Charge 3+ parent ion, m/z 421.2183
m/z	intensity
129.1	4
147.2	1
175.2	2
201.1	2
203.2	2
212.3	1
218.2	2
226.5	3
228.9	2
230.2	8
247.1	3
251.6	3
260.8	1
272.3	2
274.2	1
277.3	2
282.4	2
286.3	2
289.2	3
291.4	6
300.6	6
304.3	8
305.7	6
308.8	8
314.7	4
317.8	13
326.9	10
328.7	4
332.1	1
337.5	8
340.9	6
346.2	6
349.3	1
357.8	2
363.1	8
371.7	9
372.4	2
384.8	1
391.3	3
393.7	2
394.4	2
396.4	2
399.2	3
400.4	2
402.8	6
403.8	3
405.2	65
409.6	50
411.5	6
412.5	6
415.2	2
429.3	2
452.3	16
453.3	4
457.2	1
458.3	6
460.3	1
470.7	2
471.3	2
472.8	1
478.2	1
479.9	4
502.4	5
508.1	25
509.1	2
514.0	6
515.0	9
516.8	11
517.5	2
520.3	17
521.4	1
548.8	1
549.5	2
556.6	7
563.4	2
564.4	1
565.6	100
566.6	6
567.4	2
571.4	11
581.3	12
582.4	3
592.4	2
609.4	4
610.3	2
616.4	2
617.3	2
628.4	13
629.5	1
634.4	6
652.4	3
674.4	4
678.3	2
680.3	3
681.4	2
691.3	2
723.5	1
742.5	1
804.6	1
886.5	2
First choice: TKIDLGNDTER (near certain)
PTMs: none; Formula: C51H88N16O21; Monoisotopic mass: 1260.6310 Da; Precursor error: +1.6 ppm; Intensity explained: 32%; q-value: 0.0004; From protein: PorT family protein (BatF92_23910, A0A139KJU6); Observed mass: 1260.633 Da
Ion assignments: 405.2 -> y3; 520.3 -> y4; 628.4 -> b6; 317.8 -> y5^2; 516.8 -> y9^2; 571.4 -> b5; 371.7 -> b7^2; 308.8 -> y5-H2O^2; 304.3 -> y2; 230.2 -> b2; 634.4 -> y5; 402.8 -> y7^2; 346.2 -> y6^2; 458.3 -> b4; 314.7 -> b6^2; 479.9 -> b9^2; 691.3 -> y6; 521.4 -> y4 M+1; 629.5 -> b6 M+1

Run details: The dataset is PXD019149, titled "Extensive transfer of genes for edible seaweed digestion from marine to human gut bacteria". Taxon: Bacteroides thetaiotaomicron. Sample details: strain: 3731. Proteins were subjected to digestion with trypsin. The mass spectrometer used was LTQ Orbitrap Classic, with CID as the fragmentation method. Fragment masses are of low resolution, good to about 0.5 m/z.